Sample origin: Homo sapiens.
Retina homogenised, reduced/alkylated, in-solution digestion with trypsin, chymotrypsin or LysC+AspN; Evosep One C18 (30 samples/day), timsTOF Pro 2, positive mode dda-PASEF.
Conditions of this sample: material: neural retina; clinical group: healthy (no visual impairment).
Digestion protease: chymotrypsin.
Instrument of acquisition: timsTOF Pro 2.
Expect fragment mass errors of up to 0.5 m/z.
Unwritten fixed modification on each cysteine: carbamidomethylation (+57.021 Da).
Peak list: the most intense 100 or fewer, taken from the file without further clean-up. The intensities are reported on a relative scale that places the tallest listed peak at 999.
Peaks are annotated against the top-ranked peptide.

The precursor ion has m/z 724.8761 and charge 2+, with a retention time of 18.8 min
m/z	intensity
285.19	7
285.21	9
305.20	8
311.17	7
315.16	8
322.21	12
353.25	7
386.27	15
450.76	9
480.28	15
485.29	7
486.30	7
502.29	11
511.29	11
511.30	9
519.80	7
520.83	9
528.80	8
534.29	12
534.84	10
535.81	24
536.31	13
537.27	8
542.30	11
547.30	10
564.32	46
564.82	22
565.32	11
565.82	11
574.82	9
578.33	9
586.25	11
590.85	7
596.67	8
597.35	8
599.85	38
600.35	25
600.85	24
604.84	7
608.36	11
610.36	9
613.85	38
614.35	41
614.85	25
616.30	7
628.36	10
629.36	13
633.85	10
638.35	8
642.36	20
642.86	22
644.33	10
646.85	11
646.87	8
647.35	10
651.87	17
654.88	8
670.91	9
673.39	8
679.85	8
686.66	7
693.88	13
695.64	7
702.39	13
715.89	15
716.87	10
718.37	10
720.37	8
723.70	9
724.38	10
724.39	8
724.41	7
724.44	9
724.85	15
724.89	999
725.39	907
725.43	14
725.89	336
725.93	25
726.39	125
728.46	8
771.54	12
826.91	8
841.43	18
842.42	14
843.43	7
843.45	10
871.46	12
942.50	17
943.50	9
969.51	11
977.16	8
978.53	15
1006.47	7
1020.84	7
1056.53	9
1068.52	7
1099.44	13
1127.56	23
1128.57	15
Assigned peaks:
y3 322.21
y5 480.28
y6 608.36
y9 978.53
y10 2+ 547.30
y12 2+ 646.85
b3 285.21
b8 841.43
b9 969.51
b10 1056.53
b11 1127.56
b11 2+ 564.32
b12 2+ 613.85
b13 2+ 642.36
b6-NH3 610.36
precursor-H2O 2+ 715.89
b11 isotope 1128.57
Proposed peptide: GVQADRVDKSAVGF [very high]
PTMs: none
Share of listed intensity explained: 8%
Backbone bonds with an ion: 10 of 13
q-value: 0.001
Protein's organism: Homo sapiens
Order taken from the database: G1-V2, R6-D8